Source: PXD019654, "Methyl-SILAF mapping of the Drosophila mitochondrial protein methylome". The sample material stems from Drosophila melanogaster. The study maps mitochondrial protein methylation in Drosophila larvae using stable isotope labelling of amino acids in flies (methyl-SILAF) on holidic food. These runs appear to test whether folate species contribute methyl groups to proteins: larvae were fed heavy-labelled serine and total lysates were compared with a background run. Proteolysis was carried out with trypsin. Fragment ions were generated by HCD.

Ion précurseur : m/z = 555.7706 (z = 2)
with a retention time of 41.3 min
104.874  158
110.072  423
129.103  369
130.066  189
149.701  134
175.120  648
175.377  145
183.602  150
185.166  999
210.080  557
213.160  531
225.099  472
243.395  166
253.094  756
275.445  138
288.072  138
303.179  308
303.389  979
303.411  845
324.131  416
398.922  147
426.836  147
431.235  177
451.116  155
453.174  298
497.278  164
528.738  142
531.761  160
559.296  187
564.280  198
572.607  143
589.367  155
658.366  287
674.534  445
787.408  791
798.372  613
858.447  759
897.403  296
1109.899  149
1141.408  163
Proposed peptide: (fo)-SHAEVQNAAR
Certainty: 0.60
Close rivals: S(fo)HAEVQNAAR (0.20)
Localization is not certain.
Neutral mass: 1109.527 Da
Interpreted peaks (top candidate):
175.120,y1
431.235,y4
559.296,y5
658.366,y6
787.408,y7
858.447,y8
253.094,b2
324.131,b3
453.174,b4
225.099,a2
110.072,imm(H)